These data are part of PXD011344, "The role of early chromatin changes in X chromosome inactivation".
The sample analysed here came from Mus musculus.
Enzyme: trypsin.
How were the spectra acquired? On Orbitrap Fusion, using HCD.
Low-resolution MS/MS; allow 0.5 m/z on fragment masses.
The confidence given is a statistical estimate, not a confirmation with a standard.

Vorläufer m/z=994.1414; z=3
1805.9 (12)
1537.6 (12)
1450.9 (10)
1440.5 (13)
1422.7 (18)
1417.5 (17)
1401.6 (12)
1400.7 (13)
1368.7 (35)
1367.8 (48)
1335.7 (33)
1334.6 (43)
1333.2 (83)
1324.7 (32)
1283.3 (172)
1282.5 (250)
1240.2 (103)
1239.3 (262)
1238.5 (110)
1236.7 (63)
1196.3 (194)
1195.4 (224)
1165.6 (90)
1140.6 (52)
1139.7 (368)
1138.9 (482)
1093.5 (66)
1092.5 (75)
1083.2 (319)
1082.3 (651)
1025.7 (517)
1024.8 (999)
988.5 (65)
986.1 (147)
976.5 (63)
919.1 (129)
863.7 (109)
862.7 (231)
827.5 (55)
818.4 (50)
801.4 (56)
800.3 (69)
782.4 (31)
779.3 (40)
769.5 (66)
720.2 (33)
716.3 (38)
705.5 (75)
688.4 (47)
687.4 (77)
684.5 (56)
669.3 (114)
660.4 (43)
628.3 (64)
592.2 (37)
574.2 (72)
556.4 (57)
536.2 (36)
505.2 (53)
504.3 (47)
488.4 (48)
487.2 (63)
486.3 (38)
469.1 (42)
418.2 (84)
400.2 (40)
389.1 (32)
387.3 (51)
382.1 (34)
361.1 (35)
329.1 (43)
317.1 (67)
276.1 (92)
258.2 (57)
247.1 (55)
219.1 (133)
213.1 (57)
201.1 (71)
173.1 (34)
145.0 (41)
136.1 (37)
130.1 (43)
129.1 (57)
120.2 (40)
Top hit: GSGDTSSLIDPDTSLSELRESLSEVEEK
Match probability: 99%
Calculated monoisotopic mass: 2979.4044 Da | Bond coverage: 11 of 27 | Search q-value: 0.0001 | Protein match: Leucine-rich repeat flightless-interacting protein 2 (Lrrfip2, Q91WK0) | Species: Mus musculus
Fragment assignments: y2 276.1 | y4 504.3 | y6 720.2 | y18++ 1024.8 | y19++ 1082.3 | y20++ 1138.9 | y21++ 1195.4 | y22++ 1238.5 | y23++ 1282.5 | b2 145.0 | b4 317.1 | b5 418.2 | b6 505.2 | b7 592.2 | b8 705.5 | b9 818.4 | b24++ 1239.3 | y1-H2O 129.1 | y2-H2O 258.2 | y3-H2O 387.3 | y4-H2O 486.3 | b5-H2O 400.2 | b7-H2O 574.2 | b8-H2O 687.4 | b9-H2O 800.3 | b23-H2O++ 1165.6